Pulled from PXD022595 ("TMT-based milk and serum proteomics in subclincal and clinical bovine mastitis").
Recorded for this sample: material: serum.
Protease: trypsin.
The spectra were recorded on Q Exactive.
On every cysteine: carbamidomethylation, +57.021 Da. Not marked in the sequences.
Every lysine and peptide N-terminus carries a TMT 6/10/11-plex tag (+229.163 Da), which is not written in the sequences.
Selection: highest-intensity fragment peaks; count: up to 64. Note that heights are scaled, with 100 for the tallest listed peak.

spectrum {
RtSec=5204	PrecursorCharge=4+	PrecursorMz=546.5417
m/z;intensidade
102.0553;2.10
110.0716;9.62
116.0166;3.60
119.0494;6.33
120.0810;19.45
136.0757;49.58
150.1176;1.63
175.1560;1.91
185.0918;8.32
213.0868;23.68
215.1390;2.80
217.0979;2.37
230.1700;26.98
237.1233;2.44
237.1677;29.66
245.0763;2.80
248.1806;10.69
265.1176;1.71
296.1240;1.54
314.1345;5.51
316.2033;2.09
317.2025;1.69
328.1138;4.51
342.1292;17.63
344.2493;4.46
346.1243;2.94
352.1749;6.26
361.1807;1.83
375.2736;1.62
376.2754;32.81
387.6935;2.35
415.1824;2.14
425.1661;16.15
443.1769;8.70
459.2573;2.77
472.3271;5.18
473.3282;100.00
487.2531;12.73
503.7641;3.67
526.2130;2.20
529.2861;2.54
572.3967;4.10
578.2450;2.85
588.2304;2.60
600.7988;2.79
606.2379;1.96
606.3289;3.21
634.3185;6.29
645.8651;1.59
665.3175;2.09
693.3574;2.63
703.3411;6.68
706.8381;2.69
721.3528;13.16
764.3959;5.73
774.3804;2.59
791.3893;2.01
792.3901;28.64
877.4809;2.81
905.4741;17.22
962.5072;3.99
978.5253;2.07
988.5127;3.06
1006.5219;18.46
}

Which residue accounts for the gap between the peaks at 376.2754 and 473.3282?
The gap amounts to 97.0528; the matching residue is proline (P) at residue mass 97.0528.

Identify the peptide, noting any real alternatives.
PCFSALTPDETYVPK
Confidence: 0.99

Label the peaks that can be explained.
376.2754 = y1, 473.3282 = y2, 237.1677 = y2(2+), 572.3967 = y3, 487.2531 = b2, 634.3185 = b3, 721.3528 = b4, 792.3901 = b5, 905.4741 = b6, 1006.5219 = b7, 703.3411 = b4-H2O, 774.3804 = b5-H2O, 988.5127 = b7-H2O, 459.2573 = a2, 606.3289 = a3, 693.3574 = a4, 764.3959 = a5, 877.4809 = a6, 978.5253 = a7, 185.0918 = int. PD-CO, 213.0868 = int. PD, 215.1390 = int. LT, 237.1233 = int. TY-CO, 245.0763 = int. DE, 265.1176 = int. TY, 296.1240 = int. TPD-H2O, 314.1345 = int. TPD, 328.1138 = int. DET-H2O, 342.1292 = int. PDE, 346.1243 = int. DET, 443.1769 = int. TPDE, 606.2379 = int. PDETY, 102.0553 = Imm-E, 120.0810 = Imm-F, 136.0757 = Imm-Y, 230.1700 = whole tag